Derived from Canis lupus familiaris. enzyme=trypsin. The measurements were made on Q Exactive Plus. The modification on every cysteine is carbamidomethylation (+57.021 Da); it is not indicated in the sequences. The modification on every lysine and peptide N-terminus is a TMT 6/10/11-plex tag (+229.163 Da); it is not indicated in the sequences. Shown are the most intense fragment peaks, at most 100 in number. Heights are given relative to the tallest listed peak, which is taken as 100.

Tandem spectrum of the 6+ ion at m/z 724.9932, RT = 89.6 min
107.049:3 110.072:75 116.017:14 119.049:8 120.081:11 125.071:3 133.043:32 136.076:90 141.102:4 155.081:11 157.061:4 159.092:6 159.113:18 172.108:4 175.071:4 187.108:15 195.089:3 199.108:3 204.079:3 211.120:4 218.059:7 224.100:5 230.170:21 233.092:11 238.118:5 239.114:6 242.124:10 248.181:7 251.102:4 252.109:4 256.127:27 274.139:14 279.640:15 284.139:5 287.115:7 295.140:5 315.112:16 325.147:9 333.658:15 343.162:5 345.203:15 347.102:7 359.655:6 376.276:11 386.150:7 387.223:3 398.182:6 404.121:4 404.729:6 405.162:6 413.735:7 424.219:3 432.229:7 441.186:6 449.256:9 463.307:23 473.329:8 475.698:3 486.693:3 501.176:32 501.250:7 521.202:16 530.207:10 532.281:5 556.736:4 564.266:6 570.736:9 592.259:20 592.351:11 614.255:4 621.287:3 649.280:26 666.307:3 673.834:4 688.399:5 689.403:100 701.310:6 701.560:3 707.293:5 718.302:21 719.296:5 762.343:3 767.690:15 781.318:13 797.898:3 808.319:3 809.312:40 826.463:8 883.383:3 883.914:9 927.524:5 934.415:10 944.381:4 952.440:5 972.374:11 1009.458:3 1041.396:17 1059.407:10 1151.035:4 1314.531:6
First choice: DSCGCYSVSSVLPGCADPWNHGDTFSCTATHPESK
Confidence in the match: 0.99
Mods: only the fixed ones
Chemical formula: C177[13C]8H276N48[15N]2O63S4
Precursor mass error: +3.1 ppm
Matched intensity: 74%
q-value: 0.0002
Observed mass: 4343.916 Da
Order not shown by the fragments: D1-S2, V8-L12, P13-D17, P18-W19, G22-F25, S26-T30
Peak labels: imm(H) 110.072 | imm(F) 120.081 | imm(C(cam)) 133.043 | imm(Y) 136.076 | internal PG 155.081 | internal SS-18 157.061 | imm(W) 159.092 | internal SV-28 159.113 | internal SS 175.071 | internal SV 187.108 | internal HG 195.089 | internal TH-28 211.120 | internal CG 218.059 | whole tag 230.170 | internal YS-18 233.092 | internal TH 239.114 | internal YS 251.102 | internal NH 252.109 | internal SVS-18 256.127 | internal SVS 274.139 | internal PW 284.139 | internal PGC 315.112 | internal CAD 347.102 | y1 376.276 | internal PGCA 386.150 | internal SSVL 387.223 | internal PWN 398.182 | internal GCAD 404.121 | y5-18^2 404.729 | y5^2 413.735 | b2 432.229 | y2 463.307 | internal PGCAD 501.176 | a3 564.266 | b3 592.259 | y3 592.351 | a4 621.287 | b4 649.280 | y10^2 673.834 | y4 689.403 | internal PWNHGD 707.293 | y18^3 767.690 | a5 781.318 | b5 809.312 | y5 826.463 | y14^2 883.914 | y23^3 934.415 | a6 944.381 | y15^2 952.440 | b6 972.374 | y16^2 1009.458 | b7-18 1041.396 | b7 1059.407 | y18^2 1151.035 | b10-18 1314.531